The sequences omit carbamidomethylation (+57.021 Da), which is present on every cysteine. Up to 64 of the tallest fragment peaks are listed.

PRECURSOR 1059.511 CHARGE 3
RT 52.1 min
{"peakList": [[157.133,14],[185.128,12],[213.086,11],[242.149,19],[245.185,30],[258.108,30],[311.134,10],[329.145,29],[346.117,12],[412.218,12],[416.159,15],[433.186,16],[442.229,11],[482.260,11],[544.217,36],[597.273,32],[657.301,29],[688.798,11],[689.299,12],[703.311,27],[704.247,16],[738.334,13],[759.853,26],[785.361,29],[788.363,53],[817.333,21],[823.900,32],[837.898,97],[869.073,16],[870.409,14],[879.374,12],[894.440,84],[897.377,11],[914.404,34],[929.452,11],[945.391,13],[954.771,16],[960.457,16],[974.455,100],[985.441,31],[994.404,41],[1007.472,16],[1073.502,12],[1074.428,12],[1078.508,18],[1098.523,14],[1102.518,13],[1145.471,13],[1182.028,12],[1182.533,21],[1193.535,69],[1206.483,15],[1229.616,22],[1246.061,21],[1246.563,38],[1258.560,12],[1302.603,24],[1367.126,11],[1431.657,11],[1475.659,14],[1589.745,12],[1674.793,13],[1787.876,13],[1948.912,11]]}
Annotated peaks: [(245.185, "y2"), (1229.616, "y11"), (412.218, "b4"), (870.409, "b9"), (1007.472, "b10"), (1078.508, "b11"), (1193.535, "b12"), (597.273, "b12++"), (703.311, "b14++"), (759.853, "b15++"), (788.363, "b16++"), (1674.793, "b17"), (837.898, "b17++"), (1787.876, "b18"), (894.440, "b18++"), (974.455, "b19++"), (1073.502, "b21++"), (1182.028, "b23++"), (1246.061, "b24++"), (1302.603, "b25++"), (1431.657, "y27-H2O++"), (157.133, "int. AL-CO"), (185.128, "int. AL"), (213.086, "int. PD"), (242.149, "int. QL"), (258.108, "int. QE"), (311.134, "int. QEA-H2O"), (329.145, "int. QEA"), (346.117, "int. GCQ"), (416.159, "int. CPTG"), (442.229, "int. LQEA"), (482.260, "int. PDLGV"), (544.217, "int. PTGCQ"), (657.301, "int. PTGCQL"), (1182.533, "b23++ isotope"), (1246.563, "b24++ isotope")]
Potential peptides:
1. KAPDAGGCLHADPDLGVLCPTGCQLQEALL (prob. 99%)
Chemical formula: C134H218N38O45S3 | Monoisotopic mass: 3175.5100 Da | Matched intensity: 68% | Backbone bonds with an ion: 16 of 29 | Protein match: Fibrinogen beta chain (FGB, P02675) | Location: 88-117 | Species: Homo sapiens | Observed mass: 3175.511 Da | Specificity: one end was not made by the enzyme | Order not shown by the fragments: K1-D4, A5-L9, P13-D14, P20-T21, G22-C23, Q26-A28

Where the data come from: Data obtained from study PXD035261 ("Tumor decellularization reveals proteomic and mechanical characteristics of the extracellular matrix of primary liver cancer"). The sample was sourced from Homo sapiens. Proteins were digested with trypsin. Spectra were acquired by HCD fragmentation; the instrument was Orbitrap Fusion Lumos.